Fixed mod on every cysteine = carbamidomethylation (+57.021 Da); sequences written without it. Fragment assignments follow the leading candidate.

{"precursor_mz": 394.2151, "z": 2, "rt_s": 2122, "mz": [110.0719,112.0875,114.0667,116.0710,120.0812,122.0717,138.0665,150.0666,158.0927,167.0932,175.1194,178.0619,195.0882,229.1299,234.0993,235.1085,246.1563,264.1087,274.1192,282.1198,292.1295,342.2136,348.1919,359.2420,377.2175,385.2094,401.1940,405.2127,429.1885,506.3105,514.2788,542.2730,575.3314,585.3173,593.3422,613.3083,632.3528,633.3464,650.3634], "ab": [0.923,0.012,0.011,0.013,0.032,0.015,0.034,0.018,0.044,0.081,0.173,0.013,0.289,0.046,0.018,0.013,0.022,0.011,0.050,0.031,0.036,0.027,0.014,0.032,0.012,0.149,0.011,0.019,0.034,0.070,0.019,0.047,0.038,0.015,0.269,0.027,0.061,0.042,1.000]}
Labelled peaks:
175.1194,y1
246.1563,y2
359.2420,y3
506.3105,y4
593.3422,y5
650.3634,y6
195.0882,b2
282.1198,b3
429.1885,b4
542.2730,b5
613.3083,b6
158.0927,y1-NH3
229.1299,y2-NH3
342.2136,y3-NH3
575.3314,y5-H2O
632.3528,y6-H2O
264.1087,b3-H2O
167.0932,a2
401.1940,a4
514.2788,a5
585.3173,a6
385.2094,p-H2O++
235.1085,internal SF
274.1192,internal GSF-H2O
292.1295,internal GSF
348.1919,internal SFL
405.2127,internal GSFL
110.0719,imm. H
112.0875,imm. R-NH3
120.0812,imm. F
Peptide: HGSFLAR
Match confidence: 99%
PTMs: none | Elemental formula: C35H54N12O9 | Monoisotopic mass: 786.4137 Da | Mass error: +2.5 ppm | Share of listed intensity explained: 95% | Protein: Tyrosine-protein phosphatase non-receptor type 6 (PTPN6, P29350) | Residues: 24-30 | Taxon: Homo sapiens | Precursor neutral mass: 786.416 Da

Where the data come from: Derived from Homo sapiens. Fragmentation was done with HCD.